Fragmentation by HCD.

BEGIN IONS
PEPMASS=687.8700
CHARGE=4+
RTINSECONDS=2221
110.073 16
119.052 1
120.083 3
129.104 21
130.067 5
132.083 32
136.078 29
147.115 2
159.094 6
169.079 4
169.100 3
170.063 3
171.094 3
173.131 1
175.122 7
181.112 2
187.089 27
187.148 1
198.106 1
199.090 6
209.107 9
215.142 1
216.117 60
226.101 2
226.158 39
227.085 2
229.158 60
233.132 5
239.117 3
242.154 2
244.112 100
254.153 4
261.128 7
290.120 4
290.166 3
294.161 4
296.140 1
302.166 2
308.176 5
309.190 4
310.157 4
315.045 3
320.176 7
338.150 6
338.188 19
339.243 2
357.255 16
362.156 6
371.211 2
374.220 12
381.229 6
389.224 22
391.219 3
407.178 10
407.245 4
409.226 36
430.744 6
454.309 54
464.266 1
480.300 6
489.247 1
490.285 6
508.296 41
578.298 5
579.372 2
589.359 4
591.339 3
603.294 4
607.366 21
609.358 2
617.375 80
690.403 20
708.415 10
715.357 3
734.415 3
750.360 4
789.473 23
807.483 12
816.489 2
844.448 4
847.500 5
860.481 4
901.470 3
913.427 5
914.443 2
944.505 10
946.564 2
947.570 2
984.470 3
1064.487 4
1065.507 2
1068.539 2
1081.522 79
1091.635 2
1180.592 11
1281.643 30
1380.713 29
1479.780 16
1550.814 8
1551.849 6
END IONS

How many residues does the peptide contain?
Residues: 25.

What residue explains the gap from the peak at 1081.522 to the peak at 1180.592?
With a residue mass of 99.068, valine (V) matches the gap of 99.070.

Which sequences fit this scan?
AEAYLGKKVTHAVVTVPAYFNDAQR - very high

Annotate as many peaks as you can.
mz,ion
1081.52,y9
409.23,internal VTHA
1281.64,y11
136.08,immonium Y
1380.71,y12
338.19,internal VTH
110.07,immonium H
1479.78,y13
374.22,y3
1180.59,y10
944.51,y17++
1550.81,y14
320.18,internal VTH-H2O
175.12,y1
913.43,y7
308.18,internal HAV
603.29,y5
407.25,internal HAVV
1064.49,y9-NH3
750.36,y6
310.16,internal THA
844.45,y15++
734.42,y20+++
984.47,y8
120.08,immonium F
489.25,y4

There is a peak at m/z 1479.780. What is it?
m/z 1479.780 is identified as y13, representing the last 13 residues (VVTVPAYFNDAQR), charge 1+.

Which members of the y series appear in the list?
y1, y3, y4, y5, y6, y7, y8, y9, y10, y11, y12, y13, y14, y15, y17 and y20.

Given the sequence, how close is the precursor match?
The error is +4.1 ppm relative to the theoretical m/z of 687.8672.